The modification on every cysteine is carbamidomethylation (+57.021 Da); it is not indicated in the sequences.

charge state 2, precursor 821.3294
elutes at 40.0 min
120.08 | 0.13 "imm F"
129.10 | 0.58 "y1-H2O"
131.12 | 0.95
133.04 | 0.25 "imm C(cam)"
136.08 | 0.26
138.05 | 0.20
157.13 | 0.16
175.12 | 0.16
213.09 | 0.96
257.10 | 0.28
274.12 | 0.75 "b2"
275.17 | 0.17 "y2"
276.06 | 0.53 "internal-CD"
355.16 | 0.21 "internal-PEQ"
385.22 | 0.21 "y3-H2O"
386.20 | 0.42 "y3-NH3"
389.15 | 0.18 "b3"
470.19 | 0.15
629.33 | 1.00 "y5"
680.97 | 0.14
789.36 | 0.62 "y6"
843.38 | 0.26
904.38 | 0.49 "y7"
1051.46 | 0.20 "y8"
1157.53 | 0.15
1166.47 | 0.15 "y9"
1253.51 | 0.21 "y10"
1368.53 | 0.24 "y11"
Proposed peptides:
1. LCDSDFDCPEQQK 99%
Mass error: -0.3 ppm
Explained intensity: 63%
Cleavages seen: 8 of 12
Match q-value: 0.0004
Residues the ladder does not order: L1-C2, P9-Q11, Q12-K13

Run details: The sample derives from Dreissena polymorpha. enzyme=trypsin. Instrument = Q Exactive HF.